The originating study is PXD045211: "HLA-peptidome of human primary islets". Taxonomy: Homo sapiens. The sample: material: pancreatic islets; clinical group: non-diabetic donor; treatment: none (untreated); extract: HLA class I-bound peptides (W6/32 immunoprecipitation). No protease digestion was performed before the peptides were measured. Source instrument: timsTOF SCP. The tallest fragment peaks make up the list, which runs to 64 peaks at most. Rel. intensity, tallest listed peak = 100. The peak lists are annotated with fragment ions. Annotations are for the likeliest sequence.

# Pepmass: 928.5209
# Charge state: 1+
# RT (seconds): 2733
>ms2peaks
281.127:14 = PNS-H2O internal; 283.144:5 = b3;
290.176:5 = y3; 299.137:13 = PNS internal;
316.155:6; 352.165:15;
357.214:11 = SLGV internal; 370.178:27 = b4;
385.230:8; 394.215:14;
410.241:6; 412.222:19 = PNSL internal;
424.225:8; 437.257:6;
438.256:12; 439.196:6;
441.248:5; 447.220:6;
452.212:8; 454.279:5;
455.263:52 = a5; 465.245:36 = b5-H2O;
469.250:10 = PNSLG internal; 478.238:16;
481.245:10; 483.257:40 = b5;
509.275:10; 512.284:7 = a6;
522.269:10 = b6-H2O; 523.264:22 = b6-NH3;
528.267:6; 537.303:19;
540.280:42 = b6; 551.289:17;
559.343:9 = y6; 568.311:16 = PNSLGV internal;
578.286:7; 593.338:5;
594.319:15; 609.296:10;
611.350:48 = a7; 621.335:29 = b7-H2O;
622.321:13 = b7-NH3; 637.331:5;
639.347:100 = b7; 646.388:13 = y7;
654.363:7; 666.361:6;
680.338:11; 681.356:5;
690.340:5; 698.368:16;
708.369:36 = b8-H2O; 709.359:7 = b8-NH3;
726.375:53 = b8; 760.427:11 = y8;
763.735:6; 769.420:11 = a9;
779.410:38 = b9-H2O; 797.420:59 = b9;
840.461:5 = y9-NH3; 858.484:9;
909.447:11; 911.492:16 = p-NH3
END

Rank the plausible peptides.
APNSLGVSAL (prob. 98%)

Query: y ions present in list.
y3, y6, y7 and y8.